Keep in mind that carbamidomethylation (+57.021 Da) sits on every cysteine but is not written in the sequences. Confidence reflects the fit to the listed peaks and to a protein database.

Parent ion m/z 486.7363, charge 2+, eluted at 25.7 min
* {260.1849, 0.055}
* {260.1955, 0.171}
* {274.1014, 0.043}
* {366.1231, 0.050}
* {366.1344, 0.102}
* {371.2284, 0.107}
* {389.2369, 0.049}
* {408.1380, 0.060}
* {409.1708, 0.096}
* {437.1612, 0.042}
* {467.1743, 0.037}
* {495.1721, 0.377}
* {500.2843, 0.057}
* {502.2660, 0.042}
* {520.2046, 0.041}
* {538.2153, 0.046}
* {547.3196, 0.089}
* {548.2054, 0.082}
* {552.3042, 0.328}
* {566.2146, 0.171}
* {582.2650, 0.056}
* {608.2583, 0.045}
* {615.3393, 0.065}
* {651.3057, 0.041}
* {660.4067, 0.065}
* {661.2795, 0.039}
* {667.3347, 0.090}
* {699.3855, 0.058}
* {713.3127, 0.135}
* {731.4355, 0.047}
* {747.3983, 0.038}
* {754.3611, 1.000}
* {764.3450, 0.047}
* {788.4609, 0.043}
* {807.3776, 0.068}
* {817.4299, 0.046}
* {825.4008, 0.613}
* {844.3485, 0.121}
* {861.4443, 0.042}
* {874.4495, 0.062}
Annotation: y6 754.36; y7 825.40; int. SDYE 495.17; y4 552.30; b5-H2O 566.21; y2 260.20; y3-H2O 371.23; y5 667.33; y7-H2O 807.38; int. DYE 408.14; y3 389.24; int. ASD 274.10
Peptide: FASDYEIK
Match confidence: almost certain, 99%
Could also be: none
Elemental formula: C45H65N9O15 | Error: -2.0 ppm | Explained intensity: 65% | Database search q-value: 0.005 | Protein match: 2-oxoglutarate-dependent ethylene/succinate-forming enzyme (CCNA_00200, A0A0H3C4P2) | Organism: Caulobacter vibrioides | Cleavage: one end was not made by the enzyme | Residues whose order the peaks leave open: I7-K8

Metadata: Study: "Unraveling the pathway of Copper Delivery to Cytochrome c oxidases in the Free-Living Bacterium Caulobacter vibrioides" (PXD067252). Sampled organism(s): Caulobacter vibrioides NA1000. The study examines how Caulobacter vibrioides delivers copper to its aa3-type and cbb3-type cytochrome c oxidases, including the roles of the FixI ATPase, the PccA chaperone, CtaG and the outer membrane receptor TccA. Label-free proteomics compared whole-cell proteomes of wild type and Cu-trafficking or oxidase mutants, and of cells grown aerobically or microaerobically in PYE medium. Recorded for this sample: strain: NA1000; material: whole cells. Digestion enzyme: trypsin. The data come from timsTOF Pro.